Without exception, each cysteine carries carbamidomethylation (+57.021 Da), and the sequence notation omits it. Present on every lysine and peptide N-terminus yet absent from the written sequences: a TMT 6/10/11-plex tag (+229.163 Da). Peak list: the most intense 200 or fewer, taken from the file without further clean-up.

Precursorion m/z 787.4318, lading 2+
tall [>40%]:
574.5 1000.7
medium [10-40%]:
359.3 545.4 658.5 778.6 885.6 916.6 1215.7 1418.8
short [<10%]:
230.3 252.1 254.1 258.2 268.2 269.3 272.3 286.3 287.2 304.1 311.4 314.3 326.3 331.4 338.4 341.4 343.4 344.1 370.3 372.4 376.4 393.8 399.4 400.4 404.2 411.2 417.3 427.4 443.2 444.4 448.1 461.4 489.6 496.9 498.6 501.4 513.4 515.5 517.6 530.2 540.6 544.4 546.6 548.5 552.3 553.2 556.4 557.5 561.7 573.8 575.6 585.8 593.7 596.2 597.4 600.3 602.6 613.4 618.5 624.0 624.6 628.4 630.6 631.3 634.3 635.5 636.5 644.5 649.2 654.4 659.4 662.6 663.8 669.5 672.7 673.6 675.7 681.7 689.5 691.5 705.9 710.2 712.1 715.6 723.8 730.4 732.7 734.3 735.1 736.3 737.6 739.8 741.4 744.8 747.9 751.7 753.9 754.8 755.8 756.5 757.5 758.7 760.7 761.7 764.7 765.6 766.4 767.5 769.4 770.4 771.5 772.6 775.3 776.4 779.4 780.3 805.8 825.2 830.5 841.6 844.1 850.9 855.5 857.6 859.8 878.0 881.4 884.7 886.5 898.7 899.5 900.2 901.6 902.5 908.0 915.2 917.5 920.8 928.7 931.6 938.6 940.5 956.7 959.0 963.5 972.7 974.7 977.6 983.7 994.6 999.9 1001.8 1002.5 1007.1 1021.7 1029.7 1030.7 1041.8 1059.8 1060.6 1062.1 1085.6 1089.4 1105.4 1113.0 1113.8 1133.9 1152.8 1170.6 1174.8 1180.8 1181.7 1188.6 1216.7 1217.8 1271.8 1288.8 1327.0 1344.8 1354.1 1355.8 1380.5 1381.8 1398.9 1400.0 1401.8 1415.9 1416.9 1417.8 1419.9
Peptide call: EWLQVDLGTQR (confidence 0.99)
Mods: only the fixed ones | Backbone bonds with an ion: 9 of 10 | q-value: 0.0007 | Organism: Mus musculus | Precursor neutral mass: 1572.849 Da | Stretches of unproven order: Q4-V5
Peak identities: 1000.7 is b6, 574.5 is y5, 1215.7 is y10, 778.6 is parent-H2O^2, 658.5 is b3, 359.3 is b1, 916.6 is y8, 885.6 is b5, 545.4 is b2, 1113.8 is b7, 1029.7 is y9, 689.5 is y6, 331.4 is a1, 556.4 is y5-H2O, 515.5 is y9^2, 1170.6 is b8, 1400.0 is b10, 758.7 is a4, 769.4 is b4-NH3, 461.4 is y4, 1216.7 is y10+i, 1271.8 is b9, 899.5 is y8-NH3, 1001.8 is b6+i, 886.5 is b5+i, 575.6 is y5+i, 917.5 is y8+i, 1030.7 is y9+i, 659.4 is b3+i

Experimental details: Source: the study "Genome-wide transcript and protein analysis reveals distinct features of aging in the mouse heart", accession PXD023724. Derived from Mus musculus. Cross-sectional aging study of hearts from genetically diverse Diversity Outbred mice at 6, 12 and 18 months of age, combining transcriptome and TMT proteome data to find age-related changes and genetic loci modulating them. Ten mice of mixed age and sex were labelled per TMT 10-plex batch, and each batch was fractionated. Whole hearts lysed in SDS buffer, reduced/alkylated, methanol/chloroform precipitated, Lys-C/trypsin digested, TMT 10-plex labelled, basic reversed-phase fractionated into 24 fractions, LC-MS/MS on Orbitrap Fusion. Conditions of this sample: strain: Diversity Outbred; material: heart; mixed in run: 10 mice of ages 6, 12 and 18 months, both sexes. The proteins underwent trypsin digestion. The instrument was Orbitrap Fusion, and the fragmentation method was CID. Fragment tolerance: 0.5 m/z.